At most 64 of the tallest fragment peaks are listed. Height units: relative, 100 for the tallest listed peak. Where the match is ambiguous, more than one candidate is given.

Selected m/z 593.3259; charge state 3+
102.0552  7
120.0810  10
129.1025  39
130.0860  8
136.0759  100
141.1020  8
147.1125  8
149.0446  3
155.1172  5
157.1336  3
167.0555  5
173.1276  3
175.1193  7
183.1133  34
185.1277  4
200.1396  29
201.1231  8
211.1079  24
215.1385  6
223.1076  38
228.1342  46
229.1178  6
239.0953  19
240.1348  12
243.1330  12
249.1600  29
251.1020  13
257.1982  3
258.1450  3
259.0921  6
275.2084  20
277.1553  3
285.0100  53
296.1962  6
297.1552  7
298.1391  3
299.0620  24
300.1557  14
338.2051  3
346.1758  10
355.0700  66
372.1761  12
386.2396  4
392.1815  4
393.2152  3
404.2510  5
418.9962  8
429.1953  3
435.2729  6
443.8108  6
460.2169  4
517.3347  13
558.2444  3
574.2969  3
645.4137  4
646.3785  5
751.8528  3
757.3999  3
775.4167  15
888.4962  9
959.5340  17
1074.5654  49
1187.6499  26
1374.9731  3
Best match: LNLSYIDALEELEKK [firm]
PTMs: none | Chemical formula: C80H132N18O27 | Monoisotopic mass: 1776.9509 Da | Error: +2.8 ppm | Bond coverage: 11 of 14 | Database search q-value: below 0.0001 | Source protein: Polyribonucleotide nucleotidyltransferase (pnp, A0A0B7H0R7) | Residues: 683-697 | Neutral mass: 1776.956 Da | Order taken from the database: L1-N2, L3-Y5
Peak labels: 136.0759 imm Y, 1074.5654 y9, 228.1342 b2, 129.1025 y1-H2O, 223.1076 int(SY-CO), 183.1133 int(LS-H2O), 249.1600 int(YI-CO), 200.1396 a2, 1187.6499 y10, 211.1079 b2-NH3, 275.2084 y2, 959.5340 y8, 775.4167 y6, 300.1557 int(IDA), 251.1020 int(SY), 517.3347 y4, 240.1348 int(EK-H2O), 372.1761 int(LEE), 243.1330 int(LE), 888.4962 y7, 147.1125 y1, 201.1231 int(LS), 130.0860 y1-NH3, 102.0552 imm E, 229.1178 int(ID), 259.0921 int(EE), 215.1385 int(LE-CO), 646.3785 y5, 404.2510 y3, 392.1815 int(YID), 386.2396 y3-H2O, 185.1277 int(AL), 757.3999 y6-H2O, 277.1553 int(YI), 429.1953 int(DALE), 157.1336 int(AL-CO), 258.1450 int(EK), 257.1982 y2-H2O, 173.1276 int(LS-CO)

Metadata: Experimental condition: material: cell pellet. The protein sample was treated with trypsin for digestion. The spectra were recorded on Q Exactive.